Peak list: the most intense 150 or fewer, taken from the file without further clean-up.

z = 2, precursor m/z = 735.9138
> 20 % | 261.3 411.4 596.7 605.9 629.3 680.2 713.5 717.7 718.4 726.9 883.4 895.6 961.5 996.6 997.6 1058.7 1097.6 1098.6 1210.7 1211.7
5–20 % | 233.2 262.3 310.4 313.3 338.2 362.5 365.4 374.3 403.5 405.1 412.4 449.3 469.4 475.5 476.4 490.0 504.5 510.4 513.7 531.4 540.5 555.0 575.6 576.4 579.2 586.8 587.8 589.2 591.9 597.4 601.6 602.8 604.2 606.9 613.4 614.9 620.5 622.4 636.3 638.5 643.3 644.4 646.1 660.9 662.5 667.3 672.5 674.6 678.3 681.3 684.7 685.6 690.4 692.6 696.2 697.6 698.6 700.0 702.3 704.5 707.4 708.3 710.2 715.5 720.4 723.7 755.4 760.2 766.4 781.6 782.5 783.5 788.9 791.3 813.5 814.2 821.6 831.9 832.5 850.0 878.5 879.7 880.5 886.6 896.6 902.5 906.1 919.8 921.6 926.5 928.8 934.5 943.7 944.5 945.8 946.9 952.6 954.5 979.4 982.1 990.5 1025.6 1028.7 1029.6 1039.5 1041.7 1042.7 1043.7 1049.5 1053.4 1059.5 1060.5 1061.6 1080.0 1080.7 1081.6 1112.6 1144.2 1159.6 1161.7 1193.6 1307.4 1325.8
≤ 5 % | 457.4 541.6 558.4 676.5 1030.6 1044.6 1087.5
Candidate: FLITTNTGIVTYK - firm
Molecular formula: C69H111N15O20
Calculated mass: 1469.8130 Da
Precursor mass error: +0.0 ppm
Intensity explained: 37%
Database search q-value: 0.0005
Precursor neutral mass: 1469.813 Da
Fragment ions: prec-H2O 2+ (726.9), y10 (1097.6), y11 2+ (605.9), y11 (1210.7), y10 iso1 (1098.6), y3 (411.4), y11 iso1 (1211.7), y8 (895.6), b2 (261.3), y9 (996.6), y6 (680.2), b9 (961.5), b10 (1060.5), y4 (510.4), y8 iso1 (896.6), y2 (310.4), b9-H2O (943.7), b7 (791.3), a2 (233.2), b6 (690.4), y7 (781.6), y6 iso1 (681.3), b3 (374.3), b6-H2O (672.5), b4 (475.5), y3 iso1 (412.4), y8-NH3 (878.5), b11 (1161.7), b4-H2O (457.4), b5-H2O (558.4)

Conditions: Species in the dataset: Bathymodiolus thermophilus and Bathymodiolus azoricus. Sample details: material: gill tissue. Protease used: trypsin. Fragment tolerance: 0.5 m/z.